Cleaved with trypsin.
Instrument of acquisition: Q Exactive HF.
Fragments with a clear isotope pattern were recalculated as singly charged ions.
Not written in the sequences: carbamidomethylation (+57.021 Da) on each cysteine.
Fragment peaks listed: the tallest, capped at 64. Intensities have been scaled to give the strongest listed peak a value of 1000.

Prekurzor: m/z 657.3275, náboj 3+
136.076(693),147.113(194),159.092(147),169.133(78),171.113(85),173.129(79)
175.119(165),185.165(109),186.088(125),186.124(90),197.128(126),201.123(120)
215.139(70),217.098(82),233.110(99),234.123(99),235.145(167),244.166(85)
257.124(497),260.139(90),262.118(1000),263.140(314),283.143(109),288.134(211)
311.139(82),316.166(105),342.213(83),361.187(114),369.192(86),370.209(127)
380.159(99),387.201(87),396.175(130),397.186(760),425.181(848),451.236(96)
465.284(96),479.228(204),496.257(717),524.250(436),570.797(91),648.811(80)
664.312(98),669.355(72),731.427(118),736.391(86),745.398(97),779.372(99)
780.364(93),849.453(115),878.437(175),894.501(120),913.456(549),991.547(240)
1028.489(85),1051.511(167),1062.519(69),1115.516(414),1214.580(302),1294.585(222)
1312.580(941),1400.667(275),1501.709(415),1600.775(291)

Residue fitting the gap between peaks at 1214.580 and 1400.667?
The distance between the peaks is 186.087, which fits the residue mass of tryptophan (W), 186.079.

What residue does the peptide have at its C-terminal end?
Lysine, symbol K.

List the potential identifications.
- AGQIVTWVSDPM[Oxidation]HGNTIK: 99%

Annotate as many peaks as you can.
147.113	y1 +K
913.456	y8
1028.489	y9 +D
1115.516	y10 +S
1214.580	y11 +V
1400.667	y12 +W
1501.709	y13 +T
1600.775	y14 +V
257.124	b3 +AGQ
370.209	b4 +I
849.453	y8-CH4SO
1051.511	y10-CH4SO
342.213	a4
369.192	internal VTW-H2O
387.201	internal VTW
159.092	immonium W